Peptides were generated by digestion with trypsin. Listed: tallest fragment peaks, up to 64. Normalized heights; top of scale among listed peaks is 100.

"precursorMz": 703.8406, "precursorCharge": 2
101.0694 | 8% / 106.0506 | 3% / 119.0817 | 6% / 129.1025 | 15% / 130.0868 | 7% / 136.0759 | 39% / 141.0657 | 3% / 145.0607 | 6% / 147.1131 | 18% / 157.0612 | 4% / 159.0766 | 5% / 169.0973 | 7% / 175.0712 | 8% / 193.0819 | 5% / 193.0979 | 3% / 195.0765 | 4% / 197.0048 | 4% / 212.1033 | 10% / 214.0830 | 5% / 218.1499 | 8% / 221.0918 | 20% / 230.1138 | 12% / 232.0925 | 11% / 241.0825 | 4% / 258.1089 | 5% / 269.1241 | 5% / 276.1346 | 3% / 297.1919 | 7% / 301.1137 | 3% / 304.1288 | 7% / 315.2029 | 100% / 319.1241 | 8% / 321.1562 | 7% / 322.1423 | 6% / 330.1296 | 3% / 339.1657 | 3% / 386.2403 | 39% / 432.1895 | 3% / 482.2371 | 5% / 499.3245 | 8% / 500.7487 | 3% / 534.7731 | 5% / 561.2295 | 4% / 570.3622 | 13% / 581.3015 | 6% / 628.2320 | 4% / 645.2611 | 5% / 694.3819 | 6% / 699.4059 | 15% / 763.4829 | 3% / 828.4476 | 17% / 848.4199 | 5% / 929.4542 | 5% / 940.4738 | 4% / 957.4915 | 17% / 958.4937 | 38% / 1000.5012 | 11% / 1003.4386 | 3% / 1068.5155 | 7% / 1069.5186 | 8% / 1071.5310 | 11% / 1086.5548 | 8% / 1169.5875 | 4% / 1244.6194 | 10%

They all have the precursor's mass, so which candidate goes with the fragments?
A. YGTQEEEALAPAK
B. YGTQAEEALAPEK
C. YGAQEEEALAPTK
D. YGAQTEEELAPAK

Option: A; peptide: YGTQEEEALAPAK. b and y ions matched: 11 for A, 4 for B, 2 for C and 6 for D.

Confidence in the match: 99%
Peaks accounted for: y1-H2O = 129.1025, y1-NH3 = 130.0868, immonium Y = 136.0759, internal GT-H2O = 141.0657, y1 = 147.1131, internal GT = 159.0766, internal AP = 169.0973, a2 = 193.0979, internal TQ-H2O = 212.1033, y2 = 218.1499, b2 = 221.0918, internal TQ = 230.1138, internal QE = 258.1089, y3-H2O = 297.1919, b3-H2O = 304.1288, y3 = 315.2029, b3 = 322.1423, internal EEA = 330.1296, y4 = 386.2403, b4-H2O = 432.1895, y5 = 499.3245, b5-H2O = 561.2295, y6 = 570.3622, y7 = 699.4059, y8 = 828.4476, y9 = 957.4915, b9-H2O = 1003.4386, y10-NH3 = 1068.5155, y10-NH3 13C = 1069.5186